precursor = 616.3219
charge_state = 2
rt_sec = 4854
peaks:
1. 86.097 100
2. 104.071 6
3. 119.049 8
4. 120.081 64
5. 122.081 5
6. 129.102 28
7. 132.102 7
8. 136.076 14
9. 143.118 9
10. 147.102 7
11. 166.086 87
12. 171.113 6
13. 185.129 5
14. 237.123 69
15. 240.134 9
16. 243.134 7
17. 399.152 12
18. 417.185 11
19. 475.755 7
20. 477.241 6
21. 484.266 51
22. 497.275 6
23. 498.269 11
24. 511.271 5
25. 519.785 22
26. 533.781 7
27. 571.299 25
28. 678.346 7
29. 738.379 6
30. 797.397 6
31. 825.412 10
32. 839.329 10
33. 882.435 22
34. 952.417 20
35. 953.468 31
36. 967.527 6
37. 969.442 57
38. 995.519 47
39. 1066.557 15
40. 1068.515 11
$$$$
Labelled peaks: 86.10 [imm. L/I] | 166.09 [y1] | 237.12 [y2] | 120.08 [imm. F] | 995.52 [b8] | 882.44 [b7] | 1066.56 [b9] | 136.08 [imm. Y] | 825.41 [b6] | 143.12 [int GI-CO] | 240.13 [b2-H2O] | 533.78 [b9^2+] | 678.35 [b5] | 967.53 [a8] | 497.28 [b4-H2O] | 171.11 [int GI] | 185.13 [int IA]
Peptide: KEKEYFGIAF (confident)
Mods: none; Theoretical neutral mass: 1230.6285 Da; Explained intensity: 57%; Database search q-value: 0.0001; Protein: FERM domain-containing protein 4A (FRMD4A, Q9P2Q2); Order taken from the database: K1-Y5
Further peaks fit a co-eluting peptide: REVWPEGDVF, charge 2, m/z 617.30; its peaks: 571.30 [b4] | 797.40 [b6] | 969.44 [b8] | 1068.52 [b9]

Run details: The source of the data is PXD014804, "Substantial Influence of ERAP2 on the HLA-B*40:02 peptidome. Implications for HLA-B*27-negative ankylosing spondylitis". The sample was sourced from Homo sapiens. Sample details: strain: HMy2.C1R transfected with HLA-B*40:02; material: B lymphoblastoid cells; extract: HLA class I-bound peptides (W6/32 immunoaffinity, acid elution). Proteolytic digestion was not part of the sample preparation. Tandem mass spectra were obtained on Q Exactive by means of HCD fragmentation.